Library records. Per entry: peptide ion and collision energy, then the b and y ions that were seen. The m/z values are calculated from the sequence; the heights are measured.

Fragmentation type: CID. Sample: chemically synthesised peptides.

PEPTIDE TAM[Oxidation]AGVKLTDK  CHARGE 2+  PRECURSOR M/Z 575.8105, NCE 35
```
mass 173.092 y 2 assignment b2
mass 262.140 y 4 assignment y2
mass 320.127 y 6 assignment b3
mass 338.178 y 1 assignment b7 2+
mass 363.187 y 10 assignment y3
mass 380.732 y 1 assignment y7 2+
mass 391.165 y 4 assignment b4
mass 416.250 y 3 assignment y8 2+
mass 448.186 y 6 assignment b5
mass 476.271 y 12 assignment y4
mass 489.768 y 100 assignment y9 2+
mass 502.758 y 3 assignment b10 2+
mass 525.287 y 17 assignment y10 2+
mass 547.254 y 10 assignment b6
mass 604.366 y 17 assignment y5
mass 675.349 y 3 assignment b7
mass 703.435 y 6 assignment y6
mass 760.456 y 33 assignment y7
mass 788.433 y 8 assignment b8
mass 831.493 y 37 assignment y8
mass 889.481 y 6 assignment b9
mass 978.529 y 12 assignment y9
mass 1004.508 y 21 assignment b10
mass 1049.566 y 1 assignment y10
```

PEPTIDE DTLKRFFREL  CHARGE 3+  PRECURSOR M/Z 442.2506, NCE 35
```
mass 132.102 y 1 assignment y1
mass 209.126 y 1 assignment y3 2+
mass 217.082 y 7 assignment b2
mass 261.145 y 1 assignment y2
mass 307.685 y 3 assignment b5 2+
mass 330.166 y 1 assignment b3
mass 356.195 y 3 assignment y5 2+
mass 381.219 y 1 assignment b6 2+
mass 417.246 y 4 assignment y3
mass 434.245 y 14 assignment y6 2+
mass 454.753 y 1 assignment b7 2+
mass 458.261 y 1 assignment b4
mass 498.293 y 100 assignment y7 2+
mass 532.804 y 2 assignment b8 2+
mass 554.835 y 83 assignment y8 2+
mass 564.314 y 4 assignment y4
mass 597.325 y 9 assignment b9 2+
mass 605.359 y 10 assignment y9 2+
mass 614.362 y 1 assignment b5
mass 711.382 y 5 assignment y5
mass 761.430 y 1 assignment b6
mass 867.484 y 1 assignment y6
mass 908.499 y 1 assignment b7
```

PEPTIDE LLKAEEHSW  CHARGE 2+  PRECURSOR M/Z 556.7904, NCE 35
```
mass 205.097 y 10 assignment y1
mass 227.175 y 12 assignment b2
mass 278.179 y 1 assignment b5 2+
mass 292.129 y 28 assignment y2
mass 344.140 y 1 assignment y5 2+
mass 355.270 y 6 assignment b3
mass 379.659 y 1 assignment y6 2+
mass 411.229 y 20 assignment b7 2+
mass 426.307 y 19 assignment b4
mass 429.188 y 10 assignment y3
mass 443.706 y 100 assignment y7 2+
mass 454.745 y 53 assignment b8 2+
mass 500.248 y 23 assignment y8 2+
mass 558.231 y 1 assignment y4
mass 684.393 y 8 assignment b6
mass 687.273 y 16 assignment y5
mass 758.310 y 64 assignment y6
mass 821.452 y 38 assignment b7
mass 886.405 y 47 assignment y7
mass 908.484 y 11 assignment b8
mass 999.489 y 2 assignment y8
```

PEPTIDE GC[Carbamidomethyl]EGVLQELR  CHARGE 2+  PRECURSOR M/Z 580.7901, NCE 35
```
mass 175.119 y 6 assignment y1
mass 218.059 y 13 assignment b2
mass 288.203 y 14 assignment y2
mass 347.102 y 14 assignment b3
mass 379.232 y 1 assignment y6 2+
mass 404.123 y 3 assignment b4
mass 407.743 y 1 assignment y7 2+
mass 417.246 y 34 assignment y3
mass 472.264 y 10 assignment y8 2+
mass 503.192 y 33 assignment b5
mass 545.304 y 54 assignment y4
mass 552.279 y 14 assignment y9 2+
mass 616.276 y 26 assignment b6
mass 658.388 y 100 assignment y5
mass 744.334 y 15 assignment b7
mass 757.457 y 12 assignment y6
mass 814.478 y 47 assignment y7
mass 873.377 y 15 assignment b8
mass 943.521 y 35 assignment y8
mass 986.461 y 18 assignment b9
mass 1103.551 y 1 assignment y9
```

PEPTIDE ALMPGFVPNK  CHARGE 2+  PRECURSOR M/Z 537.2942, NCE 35
```
mass 185.128 y 8 assignment b2
mass 261.156 y 1 assignment y2
mass 316.169 y 16 assignment b3
mass 331.187 y 1 assignment y6 2+
mass 358.208 y 10 assignment y3
mass 379.713 y 25 assignment y7 2+
mass 413.222 y 1 assignment b4
mass 445.234 y 48 assignment y8 2+
mass 457.277 y 4 assignment y4
mass 470.243 y 1 assignment b5
mass 501.776 y 1 assignment y9 2+
mass 604.345 y 1 assignment y5
mass 617.312 y 5 assignment b6
mass 661.367 y 2 assignment y6
mass 716.380 y 12 assignment b7
mass 758.420 y 100 assignment y7
mass 813.433 y 1 assignment b8
mass 889.460 y 10 assignment y8
mass 927.476 y 1 assignment b9
mass 1002.544 y 1 assignment y9
```

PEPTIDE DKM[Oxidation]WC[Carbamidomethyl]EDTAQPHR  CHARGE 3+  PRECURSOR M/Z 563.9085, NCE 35
```
mass 175.119 y 10 assignment y1
mass 196.086 y 1 assignment b3 2+
mass 244.129 y 7 assignment b2
mass 289.126 y 1 assignment b4 2+
mass 304.667 y 4 assignment y5 2+
mass 312.178 y 2 assignment y2
mass 355.191 y 12 assignment y6 2+
mass 369.141 y 2 assignment b5 2+
mass 391.165 y 7 assignment b3
mass 409.231 y 55 assignment y3
mass 412.704 y 4 assignment y7 2+
mass 433.662 y 4 assignment b6 2+
mass 477.225 y 13 assignment y8 2+
mass 491.176 y 17 assignment b7 2+
mass 537.289 y 52 assignment y4
mass 541.700 y 100 assignment b8 2+
mass 557.241 y 76 assignment y9 2+
mass 577.218 y 12 assignment b9 2+
mass 577.244 y 12 assignment b4
mass 608.326 y 10 assignment y5
mass 641.247 y 16 assignment b10 2+
mass 650.280 y 14 assignment y10 2+
mass 689.774 y 4 assignment b11 2+
mass 709.374 y 9 assignment y6
mass 723.798 y 37 assignment y11 2+
mass 737.275 y 6 assignment b5
mass 758.303 y 4 assignment b12 2+
mass 787.846 y 7 assignment y12 2+
mass 824.401 y 4 assignment y7
mass 866.317 y 7 assignment b6
mass 953.444 y 4 assignment y8
mass 981.344 y 13 assignment b7
mass 1082.392 y 2 assignment b8
mass 1153.429 y 2 assignment b9
mass 1281.487 y 3 assignment b10
```

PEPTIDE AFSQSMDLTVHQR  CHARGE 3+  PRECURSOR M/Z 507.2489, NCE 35
```
mass 175.119 y 1 assignment y1
mass 219.113 y 11 assignment b2
mass 270.156 y 1 assignment y4 2+
mass 303.178 y 1 assignment y2
mass 306.145 y 2 assignment b3
mass 320.680 y 1 assignment y5 2+
mass 377.222 y 5 assignment y6 2+
mass 434.735 y 11 assignment y7 2+
mass 440.236 y 3 assignment y3
mass 500.256 y 4 assignment y8 2+
mass 521.235 y 1 assignment b5
mass 539.305 y 1 assignment y4
mass 543.772 y 13 assignment y9 2+
mass 607.801 y 10 assignment y10 2+
mass 609.285 y 1 assignment b11 2+
mass 640.353 y 1 assignment y5
mass 651.317 y 100 assignment y11 2+
mass 652.276 y 57 assignment b6
mass 673.314 y 1 assignment b12 2+
mass 724.851 y 4 assignment y12 2+
mass 753.437 y 1 assignment y6
mass 767.303 y 1 assignment b7
mass 868.464 y 1 assignment y7
mass 880.387 y 1 assignment b8
mass 981.435 y 1 assignment b9
mass 999.504 y 1 assignment y8
mass 1080.503 y 1 assignment b10
mass 1086.536 y 1 assignment y9
```

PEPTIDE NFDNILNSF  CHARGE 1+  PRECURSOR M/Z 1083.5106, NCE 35
```
mass 367.161 y 1 assignment y3
mass 377.146 y 3 assignment b3
mass 480.245 y 5 assignment y4
mass 491.188 y 11 assignment b4
mass 593.329 y 5 assignment y5
mass 604.273 y 92 assignment b5
mass 707.372 y 7 assignment y6
mass 717.357 y 56 assignment b6
mass 822.399 y 6 assignment y7
mass 831.400 y 39 assignment b7
mass 918.432 y 100 assignment b8
mass 969.468 y 5 assignment y8
```

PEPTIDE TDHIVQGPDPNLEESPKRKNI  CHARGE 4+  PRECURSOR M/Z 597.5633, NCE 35
```
mass 217.082 y 1 assignment b2
mass 220.150 y 1 assignment y5 3+
mass 234.116 y 1 assignment b4 2+
mass 246.145 y 1 assignment y2
mass 252.501 y 1 assignment y6 3+
mass 265.674 y 1 assignment y4 2+
mass 281.512 y 1 assignment y7 3+
mass 283.650 y 1 assignment b5 2+
mass 324.526 y 1 assignment y8 3+
mass 329.722 y 1 assignment y5 2+
mass 347.680 y 8 assignment b6 2+
mass 354.141 y 6 assignment b3
mass 367.540 y 4 assignment y9 3+
mass 374.240 y 1 assignment y3
mass 376.190 y 6 assignment b7 2+
mass 405.235 y 1 assignment y10 3+
mass 467.225 y 7 assignment b4
mass 486.285 y 1 assignment y8 2+
mass 513.942 y 1 assignment y13 3+
mass 530.757 y 2 assignment b10 2+
mass 550.807 y 7 assignment y9 2+
mass 565.300 y 72 assignment y15 3+
mass 566.293 y 25 assignment b5
mass 587.778 y 1 assignment b11 2+
mass 607.349 y 4 assignment y10 2+
mass 641.009 y 2 assignment y17 3+
mass 658.436 y 1 assignment y5
mass 664.370 y 6 assignment y11 2+
mass 694.352 y 27 assignment b6
mass 708.841 y 1 assignment b13 2+
mass 712.896 y 100 assignment y12 2+
mass 724.390 y 3 assignment y19 3+
mass 751.373 y 32 assignment b7
mass 752.717 y 13 assignment b20 3+
mass 755.489 y 1 assignment y6
mass 762.733 y 1 assignment y20 3+
mass 770.410 y 16 assignment y13 2+
mass 773.363 y 1 assignment b14 2+
mass 816.879 y 1 assignment b15 2+
mass 818.936 y 34 assignment y14 2+
mass 842.521 y 1 assignment y7
mass 847.447 y 50 assignment y15 2+
mass 848.426 y 68 assignment b8
mass 865.405 y 1 assignment b16 2+
mass 911.476 y 2 assignment y16 2+
mass 929.453 y 1 assignment b17 2+
mass 961.010 y 1 assignment y17 2+
mass 963.453 y 10 assignment b9
mass 971.563 y 1 assignment y8
mass 1007.503 y 1 assignment b18 2+
mass 1017.553 y 1 assignment y18 2+
mass 1060.506 y 1 assignment b10
mass 1071.551 y 1 assignment b19 2+
mass 1100.606 y 1 assignment y9
mass 1174.549 y 1 assignment b11
mass 1213.690 y 1 assignment y10
mass 1327.733 y 1 assignment y11
mass 1424.786 y 1 assignment y12
```

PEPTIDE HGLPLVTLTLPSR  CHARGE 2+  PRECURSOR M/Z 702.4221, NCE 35
```
mass 262.151 y 3 assignment y2
mass 308.172 y 22 assignment b3
mass 309.192 y 3 assignment b6 2+
mass 343.713 y 1 assignment y6 2+
mass 359.204 y 6 assignment y3
mass 394.237 y 1 assignment y7 2+
mass 405.224 y 1 assignment b4
mass 416.258 y 1 assignment b8 2+
mass 472.288 y 6 assignment y4
mass 500.314 y 1 assignment y9 2+
mass 518.309 y 3 assignment b5
mass 523.324 y 1 assignment b10 2+
mass 548.840 y 5 assignment y10 2+
mass 573.336 y 8 assignment y5
mass 605.382 y 9 assignment y11 2+
mass 615.366 y 1 assignment b12 2+
mass 617.377 y 10 assignment b6
mass 686.420 y 5 assignment y6
mass 718.425 y 1 assignment b7
mass 787.467 y 17 assignment y7
mass 831.509 y 3 assignment b8
mass 886.536 y 7 assignment y8
mass 932.556 y 3 assignment b9
mass 999.620 y 3 assignment y9
mass 1045.641 y 4 assignment b10
mass 1096.672 y 100 assignment y10
mass 1142.693 y 1 assignment b11
mass 1209.757 y 9 assignment y11
mass 1229.725 y 1 assignment b12
mass 1266.778 y 8 assignment y12
```